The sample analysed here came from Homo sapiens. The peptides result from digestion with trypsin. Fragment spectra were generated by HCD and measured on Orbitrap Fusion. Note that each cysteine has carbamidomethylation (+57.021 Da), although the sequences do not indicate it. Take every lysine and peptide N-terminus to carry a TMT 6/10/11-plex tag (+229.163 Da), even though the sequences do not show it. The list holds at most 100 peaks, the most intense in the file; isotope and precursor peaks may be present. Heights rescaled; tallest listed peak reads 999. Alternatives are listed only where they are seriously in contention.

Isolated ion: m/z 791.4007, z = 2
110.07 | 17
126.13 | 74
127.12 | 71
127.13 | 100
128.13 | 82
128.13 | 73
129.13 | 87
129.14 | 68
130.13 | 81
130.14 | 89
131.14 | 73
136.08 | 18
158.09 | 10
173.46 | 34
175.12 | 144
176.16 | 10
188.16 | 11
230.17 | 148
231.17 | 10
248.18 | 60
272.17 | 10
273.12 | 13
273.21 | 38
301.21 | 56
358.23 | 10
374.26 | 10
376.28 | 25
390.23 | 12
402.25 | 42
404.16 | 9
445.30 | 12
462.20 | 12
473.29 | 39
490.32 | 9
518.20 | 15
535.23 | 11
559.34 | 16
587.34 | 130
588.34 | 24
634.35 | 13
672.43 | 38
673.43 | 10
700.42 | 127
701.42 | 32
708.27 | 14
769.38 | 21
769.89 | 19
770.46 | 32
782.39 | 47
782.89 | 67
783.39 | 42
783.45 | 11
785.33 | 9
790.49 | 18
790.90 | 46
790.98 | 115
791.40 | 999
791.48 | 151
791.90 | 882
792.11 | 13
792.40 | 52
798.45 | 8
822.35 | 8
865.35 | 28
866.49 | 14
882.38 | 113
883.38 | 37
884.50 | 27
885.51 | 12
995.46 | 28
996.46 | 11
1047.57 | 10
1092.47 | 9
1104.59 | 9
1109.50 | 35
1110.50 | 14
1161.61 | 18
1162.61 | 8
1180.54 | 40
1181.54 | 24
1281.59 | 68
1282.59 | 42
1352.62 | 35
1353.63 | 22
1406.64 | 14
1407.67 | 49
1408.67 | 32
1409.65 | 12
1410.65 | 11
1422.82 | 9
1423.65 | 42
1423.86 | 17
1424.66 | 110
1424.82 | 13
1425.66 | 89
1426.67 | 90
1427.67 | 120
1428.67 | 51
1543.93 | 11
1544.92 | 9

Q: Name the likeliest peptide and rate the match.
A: ATANLPSYNMDR
Confidence: firm

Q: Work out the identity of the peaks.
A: 791.40 is p^2; 791.90 is p^2 13C; 230.17 is whole tag; 175.12 is y1; 587.34 is b4; 700.42 is b5; 882.38 is y7; 127.13 is reporter; 130.14 is reporter; 129.13 is reporter; 128.13 is reporter; 130.13 is reporter; 126.13 is reporter; 128.13 is reporter; 131.14 is reporter; 127.12 is reporter; 1281.59 is y11; 129.14 is reporter; 782.89 is p-17^2; 301.21 is b1; 792.40 is p^2 13C2; 1407.67 is b11; 782.39 is p-18^2; 1282.59 is y11 13C; 783.39 is p-17^2 13C; 402.25 is b2; 1180.54 is y10; 473.29 is b3; 273.21 is a1; 672.43 is a5; 883.38 is y7 13C; 1109.50 is y9; 1408.67 is b11 13C; 701.42 is b5 13C; 995.46 is y8; 865.35 is y7-17; 884.50 is b7; 1181.54 is y10 13C; 588.34 is b4 13C; 136.08 is Y immonium; 1161.61 is b9; 559.34 is a4; 518.20 is y4-17; 708.27 is int. PSYNMD; 1110.50 is y9 13C; 866.49 is b7-18; 273.12 is y2-17; 445.30 is a3; 462.20 is int. PSYN; 885.51 is b7 13C; 996.46 is y8 13C; 535.23 is y4; 158.09 is y1-17; 231.17 is whole tag 13C; 374.26 is a2; 673.43 is a5 13C; 1047.57 is b8; 1092.47 is y9-17; 404.16 is y3-17; 785.33 is y6; 1162.61 is b9 13C

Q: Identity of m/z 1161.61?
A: m/z 1161.61 is identified as b9, representing the first 9 residues (ATANLPSYN), charge 1+.